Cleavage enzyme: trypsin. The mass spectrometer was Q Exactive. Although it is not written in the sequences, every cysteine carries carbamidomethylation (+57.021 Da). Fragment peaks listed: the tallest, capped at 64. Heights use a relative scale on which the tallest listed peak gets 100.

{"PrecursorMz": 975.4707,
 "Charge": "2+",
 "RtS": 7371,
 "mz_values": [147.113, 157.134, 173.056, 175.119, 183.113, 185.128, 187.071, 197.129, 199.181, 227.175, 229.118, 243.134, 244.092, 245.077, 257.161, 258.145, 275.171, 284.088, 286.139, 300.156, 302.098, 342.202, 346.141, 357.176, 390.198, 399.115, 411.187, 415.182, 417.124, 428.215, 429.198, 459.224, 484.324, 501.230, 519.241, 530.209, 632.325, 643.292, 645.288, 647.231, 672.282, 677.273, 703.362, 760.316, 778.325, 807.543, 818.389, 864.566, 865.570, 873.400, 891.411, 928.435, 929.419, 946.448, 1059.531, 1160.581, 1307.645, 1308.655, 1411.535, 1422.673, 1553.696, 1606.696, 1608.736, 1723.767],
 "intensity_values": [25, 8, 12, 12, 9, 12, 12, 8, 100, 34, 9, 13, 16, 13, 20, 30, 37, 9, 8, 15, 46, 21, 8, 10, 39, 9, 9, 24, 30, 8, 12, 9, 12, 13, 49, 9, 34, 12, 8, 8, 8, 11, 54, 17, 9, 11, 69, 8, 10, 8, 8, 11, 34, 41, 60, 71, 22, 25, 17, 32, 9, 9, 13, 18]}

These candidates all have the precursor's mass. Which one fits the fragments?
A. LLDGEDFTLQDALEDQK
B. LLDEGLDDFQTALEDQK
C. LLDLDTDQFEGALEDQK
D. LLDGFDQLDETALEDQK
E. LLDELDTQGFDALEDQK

A, that is, LLDGEDFTLQDALEDQK. How many b and y ions does each candidate match? 18 for A, 11 for B, 10 for C, 10 for D and 11 for E.

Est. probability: 99%
Assigned peaks: 147.113 (y1), 157.134 (AL-CO internal), 173.056 (DG internal), 185.128 (AL internal), 187.071 (GE internal), 199.181 (a2), 227.175 (b2), 229.118 (LD internal), 243.134 (LE internal), 244.092 (QD internal), 245.077 (ED internal), 257.161 (y2-H2O), 258.145 (y2-NH3), 275.171 (y2), 284.088 (DGE-H2O internal), 286.139 (LDG internal), 300.156 (DAL internal), 302.098 (DGE internal), 342.202 (b3), 357.176 (LQD internal), 390.198 (y3), 415.182 (LDGE internal), 417.124 (DGED internal), 428.215 (LQDA internal), 429.198 (DALE internal), 501.230 (y4-H2O), 519.241 (y4), 632.325 (y5), 643.292 (b6), 703.362 (y6), 818.389 (y7), 873.400 (b8-H2O), 891.411 (b8), 928.435 (y8-H2O), 929.419 (y8-NH3), 946.448 (y8), 1059.531 (y9), 1160.581 (y10), 1307.645 (y11), 1308.655 (y11 isotope), 1422.673 (y12), 1608.736 (y14), 1723.767 (y15)